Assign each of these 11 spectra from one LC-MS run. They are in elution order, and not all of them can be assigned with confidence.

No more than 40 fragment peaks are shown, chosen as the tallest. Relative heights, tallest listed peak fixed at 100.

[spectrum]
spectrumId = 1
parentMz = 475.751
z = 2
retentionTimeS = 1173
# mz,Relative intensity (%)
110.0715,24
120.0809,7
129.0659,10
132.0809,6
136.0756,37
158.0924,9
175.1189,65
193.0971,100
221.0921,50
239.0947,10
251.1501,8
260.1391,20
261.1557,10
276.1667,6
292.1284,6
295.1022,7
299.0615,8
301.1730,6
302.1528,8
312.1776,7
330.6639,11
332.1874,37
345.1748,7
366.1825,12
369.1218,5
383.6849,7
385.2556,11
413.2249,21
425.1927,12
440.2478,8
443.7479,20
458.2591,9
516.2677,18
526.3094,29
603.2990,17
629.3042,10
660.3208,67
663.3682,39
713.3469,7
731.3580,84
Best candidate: TWHLHTR
Confidence in the match: high, 99%
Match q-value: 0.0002
Assignments: 110.07 Imm-H, 158.09 y1-NH3, 175.12 y1, 260.14 a2, 276.17 y2, 332.19 y5++, 413.22 y3, 425.19 b3, 526.31 y4, 663.37 y5

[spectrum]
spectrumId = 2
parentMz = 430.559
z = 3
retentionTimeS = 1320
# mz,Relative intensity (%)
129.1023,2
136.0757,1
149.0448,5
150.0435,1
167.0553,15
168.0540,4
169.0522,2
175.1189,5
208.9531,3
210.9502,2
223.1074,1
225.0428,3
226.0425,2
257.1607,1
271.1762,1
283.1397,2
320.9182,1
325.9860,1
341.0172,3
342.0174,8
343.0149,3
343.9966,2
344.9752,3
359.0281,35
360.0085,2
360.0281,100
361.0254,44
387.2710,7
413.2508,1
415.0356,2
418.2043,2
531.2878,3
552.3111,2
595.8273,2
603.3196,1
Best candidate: ITGGMQVK[GG]ADR
Confidence in the match: low, 60%
Assignments: 175.12 y1, 603.32 y4

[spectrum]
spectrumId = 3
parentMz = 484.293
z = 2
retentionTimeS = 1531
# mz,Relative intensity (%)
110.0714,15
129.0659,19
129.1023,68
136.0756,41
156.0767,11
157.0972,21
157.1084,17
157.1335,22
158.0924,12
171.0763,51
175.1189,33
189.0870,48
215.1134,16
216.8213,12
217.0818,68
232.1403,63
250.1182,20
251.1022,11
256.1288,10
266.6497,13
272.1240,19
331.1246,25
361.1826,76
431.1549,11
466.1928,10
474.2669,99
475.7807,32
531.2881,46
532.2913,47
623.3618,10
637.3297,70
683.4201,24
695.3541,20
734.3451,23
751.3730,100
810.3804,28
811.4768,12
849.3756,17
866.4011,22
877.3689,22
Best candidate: RQPGIAIGR
Confidence in the match: high, 99%
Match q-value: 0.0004
Assignments: 157.11 y1-H2O, 158.09 y1-NH3, 175.12 y1, 215.11 y2-NH3, 232.14 y2, 475.78 prec-NH3++, 623.36 b6, 683.42 y7, 811.48 y8
Further peaks fit a co-eluting peptide: TDNYIEGR, 2+, precursor 484.23. Ions: 217.08 b2, 331.12 b3, 361.18 y3, 474.27 y4, 637.33 y5, 751.37 y6, 866.40 y7

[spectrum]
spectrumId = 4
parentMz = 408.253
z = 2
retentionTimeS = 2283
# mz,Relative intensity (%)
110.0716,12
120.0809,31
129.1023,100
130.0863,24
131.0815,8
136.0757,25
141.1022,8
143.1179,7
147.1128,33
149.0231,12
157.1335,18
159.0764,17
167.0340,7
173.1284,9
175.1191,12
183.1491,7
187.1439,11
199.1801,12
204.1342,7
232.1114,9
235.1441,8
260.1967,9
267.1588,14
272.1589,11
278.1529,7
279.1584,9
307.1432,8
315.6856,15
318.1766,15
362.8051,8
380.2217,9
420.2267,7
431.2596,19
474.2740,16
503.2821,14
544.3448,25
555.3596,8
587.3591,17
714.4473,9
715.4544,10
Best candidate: TGLLINGK
Confidence in the match: high, 99%
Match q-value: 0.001
Assignments: 129.10 y1-H2O, 130.09 y1-NH3, 131.08 a2, 147.11 y1, 159.08 b2, 204.13 y2, 272.16 b3, 318.18 y3, 431.26 y4, 544.34 y5, 714.45 y7

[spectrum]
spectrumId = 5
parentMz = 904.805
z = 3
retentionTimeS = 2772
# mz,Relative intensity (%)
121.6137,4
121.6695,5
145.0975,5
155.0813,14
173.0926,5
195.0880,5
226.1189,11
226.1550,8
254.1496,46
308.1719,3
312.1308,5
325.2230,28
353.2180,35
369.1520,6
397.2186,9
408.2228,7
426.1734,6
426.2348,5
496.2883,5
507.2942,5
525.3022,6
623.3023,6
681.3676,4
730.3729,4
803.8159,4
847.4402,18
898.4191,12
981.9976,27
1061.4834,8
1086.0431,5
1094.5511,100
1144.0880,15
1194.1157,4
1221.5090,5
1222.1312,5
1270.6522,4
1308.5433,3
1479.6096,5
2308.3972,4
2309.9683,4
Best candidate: TAPGVVPQPVSTTRPSASK[GG]NPYSEK
Confidence in the match: fairly high, 90%
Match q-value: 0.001
Assignments: 145.10 a2, 155.08 b2-H2O, 173.09 b2, 226.12 internal PQ, 254.15 internal PGV, 353.22 internal PGVV, 408.22 b5-H2O, 426.23 b5, 507.29 b6-H2O, 525.30 b6, 623.30 y5, 730.37 y12-H2O++, 847.44 y23+++, 982.00 y17++, 1086.04 y19-NH3++, 1094.55 y19++, 1144.09 y20++, 1222.13 y22++, 1270.65 y23++

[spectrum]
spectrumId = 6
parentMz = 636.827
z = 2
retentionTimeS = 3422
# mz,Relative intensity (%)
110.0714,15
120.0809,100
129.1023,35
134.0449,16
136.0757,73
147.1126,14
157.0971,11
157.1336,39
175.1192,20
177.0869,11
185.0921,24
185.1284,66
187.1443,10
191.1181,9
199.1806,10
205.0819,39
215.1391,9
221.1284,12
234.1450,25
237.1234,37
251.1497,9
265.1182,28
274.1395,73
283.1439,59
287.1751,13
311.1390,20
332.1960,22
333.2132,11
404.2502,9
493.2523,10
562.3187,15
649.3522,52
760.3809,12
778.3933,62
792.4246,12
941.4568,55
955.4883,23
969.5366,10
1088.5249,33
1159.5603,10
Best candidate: LAFYESGTAVSK
Confidence in the match: high, 99%
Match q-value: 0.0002
Assignments: 120.08 Imm-F, 129.10 y1-H2O, 136.08 Imm-Y, 147.11 y1, 157.13 a2, 185.13 b2, 234.15 y2, 283.14 internal FY-CO, 311.14 internal FY, 332.20 b3, 333.21 y3, 404.25 y4, 562.32 y6, 649.35 y7, 760.38 y8-H2O, 778.39 y8, 941.46 y9, 1088.52 y10, 1159.56 y11

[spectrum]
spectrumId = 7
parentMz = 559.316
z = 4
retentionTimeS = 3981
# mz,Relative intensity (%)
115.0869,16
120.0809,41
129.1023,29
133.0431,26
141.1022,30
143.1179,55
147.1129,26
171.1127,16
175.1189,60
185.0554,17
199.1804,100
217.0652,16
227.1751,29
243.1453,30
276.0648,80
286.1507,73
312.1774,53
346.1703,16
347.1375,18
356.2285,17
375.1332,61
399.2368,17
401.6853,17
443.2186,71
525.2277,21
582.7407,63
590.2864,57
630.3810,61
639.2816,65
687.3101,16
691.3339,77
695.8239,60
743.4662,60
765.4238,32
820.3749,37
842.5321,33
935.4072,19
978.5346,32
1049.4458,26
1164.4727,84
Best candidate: AVQNVGHAPVAIVGGVGK[GG]TAFK
Confidence in the match: low, 60%
Assignments: 120.08 Imm-F, 129.10 y1-H2O, 143.12 a2, 147.11 y1, 171.11 b2, 765.42 y6, 978.53 y9
Further peaks fit a co-eluting peptide: C[Carbamidomethyl]DVIAEGIIK, 2+, precursor 559.30. Ions: 276.06 b2, 375.13 b3, 630.38 y6, 743.47 y7, 842.53 y8

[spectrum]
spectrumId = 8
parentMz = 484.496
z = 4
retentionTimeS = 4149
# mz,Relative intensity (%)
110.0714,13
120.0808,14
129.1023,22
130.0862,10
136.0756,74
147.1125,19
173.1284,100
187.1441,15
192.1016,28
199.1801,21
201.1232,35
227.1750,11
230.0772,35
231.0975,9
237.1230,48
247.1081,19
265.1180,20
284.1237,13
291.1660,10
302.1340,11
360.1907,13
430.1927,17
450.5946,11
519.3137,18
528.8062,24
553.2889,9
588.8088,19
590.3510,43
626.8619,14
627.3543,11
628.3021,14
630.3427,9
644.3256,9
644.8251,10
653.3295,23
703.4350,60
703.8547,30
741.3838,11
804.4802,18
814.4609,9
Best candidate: TVDNVTEAINHIAEHGSK
Confidence in the match: high, 99%
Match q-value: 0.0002
Assignments: 110.07 Imm-H, 129.10 y1-H2O, 130.09 y1-NH3, 147.11 y1, 173.13 a2, 201.12 b2, 284.12 internal TEA-H2O, 291.17 y3, 302.13 internal TEA, 430.19 b4, 553.29 y10++, 588.81 y11++, 628.30 y6, 644.33 y12-H2O++, 644.83 y12-H2O++ iso1, 653.33 y12++, 703.85 y13++, 741.38 y7

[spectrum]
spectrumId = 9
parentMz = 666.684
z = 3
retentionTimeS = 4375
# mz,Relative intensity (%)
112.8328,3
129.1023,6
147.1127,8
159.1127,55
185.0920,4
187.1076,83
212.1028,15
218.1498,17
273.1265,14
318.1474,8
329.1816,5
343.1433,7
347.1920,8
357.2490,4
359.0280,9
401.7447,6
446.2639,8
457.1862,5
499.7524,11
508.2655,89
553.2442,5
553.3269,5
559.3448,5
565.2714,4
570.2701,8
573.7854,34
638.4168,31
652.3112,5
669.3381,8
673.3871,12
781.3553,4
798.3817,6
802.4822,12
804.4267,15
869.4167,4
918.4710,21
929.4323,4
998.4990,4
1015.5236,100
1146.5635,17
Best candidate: SPAPDPNMSLSVPYGKPLK
Confidence in the match: fairly high, 90%
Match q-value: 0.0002
Assignments: 129.10 y1-H2O, 147.11 y1, 185.09 b2, 357.25 y3, 401.74 y7++, 802.48 y7
Further peaks fit a co-eluting peptide: SVMPNMNLVEAK, 2+, precursor 666.84. Ions: 187.11 b2, 218.15 y2, 318.15 b3, 347.19 y3, 446.26 y4, 559.34 y5, 673.39 y6, 804.43 y7, 918.47 y8, 1015.52 y9, 1146.56 y10

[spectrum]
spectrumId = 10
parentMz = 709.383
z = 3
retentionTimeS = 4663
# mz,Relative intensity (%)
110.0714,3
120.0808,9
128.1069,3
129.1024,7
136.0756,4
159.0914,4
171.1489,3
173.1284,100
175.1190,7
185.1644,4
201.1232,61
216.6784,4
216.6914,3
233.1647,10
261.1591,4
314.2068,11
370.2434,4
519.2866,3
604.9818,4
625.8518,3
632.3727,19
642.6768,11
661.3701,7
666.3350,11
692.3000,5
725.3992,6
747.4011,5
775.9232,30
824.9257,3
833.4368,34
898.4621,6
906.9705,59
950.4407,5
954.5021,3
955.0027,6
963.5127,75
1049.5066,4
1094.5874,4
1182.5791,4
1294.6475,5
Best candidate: TVLFDTQARPIHDLGLSSR
Confidence in the match: high, 99%
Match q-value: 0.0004
Assignments: 110.07 Imm-H, 120.08 Imm-F, 173.13 a2, 175.12 y1, 201.12 b2, 233.16 internal LF-CO, 261.16 internal LF, 314.21 b3, 519.29 y5, 604.98 y16+++, 625.85 y11++, 632.37 y6, 642.68 y17+++, 661.37 y12++, 725.40 y13++, 747.40 y7, 775.92 y14++, 824.93 y15-NH3++, 833.44 y15++, 898.46 y16-NH3++, 906.97 y16++, 954.50 y17-H2O++, 955.00 y17-NH3++, 963.51 y17++, 1094.59 y10

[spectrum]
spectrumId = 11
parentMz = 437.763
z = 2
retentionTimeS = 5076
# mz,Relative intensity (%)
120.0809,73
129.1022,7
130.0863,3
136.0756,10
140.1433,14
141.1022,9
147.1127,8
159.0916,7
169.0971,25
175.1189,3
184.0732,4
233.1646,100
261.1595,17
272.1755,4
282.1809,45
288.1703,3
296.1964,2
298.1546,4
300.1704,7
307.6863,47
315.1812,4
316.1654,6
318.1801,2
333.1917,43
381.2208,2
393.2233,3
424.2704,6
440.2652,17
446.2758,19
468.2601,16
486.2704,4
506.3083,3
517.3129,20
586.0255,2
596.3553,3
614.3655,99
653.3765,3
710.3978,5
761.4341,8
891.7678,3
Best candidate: IFPALWK
Confidence in the match: high, 99%
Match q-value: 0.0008
Assignments: 120.08 Imm-F, 129.10 y1-H2O, 130.09 y1-NH3, 141.10 internal PA-CO, 147.11 y1, 159.09 Imm-W, 169.10 internal PA, 233.16 a2, 261.16 b2, 272.18 internal LW-CO, 282.18 internal PAL, 300.17 internal LW, 307.69 y5++, 315.18 y2-H2O, 316.17 y2-NH3, 333.19 y2, 381.22 y6++, 446.28 y3, 468.26 internal PALW, 517.31 y4, 614.37 y5, 710.40 b6-H2O, 761.43 y6

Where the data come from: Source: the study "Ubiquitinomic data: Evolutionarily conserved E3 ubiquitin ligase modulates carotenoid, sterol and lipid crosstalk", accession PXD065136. This sample is of Phaffia rhodozyma origin. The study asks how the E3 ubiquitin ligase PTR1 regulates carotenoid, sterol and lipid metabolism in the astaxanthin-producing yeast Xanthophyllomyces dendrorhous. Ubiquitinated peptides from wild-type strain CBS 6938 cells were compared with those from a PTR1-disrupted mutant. Sample conditions: strain: CBS 6938; genotype: wild type; material: cells; time: 12 h culture; extract: K-ε-GG ubiquitin remnant peptide enrichment. Proteolytic enzyme: trypsin. Which instrument and fragmentation? Q Exactive HF-X and HCD.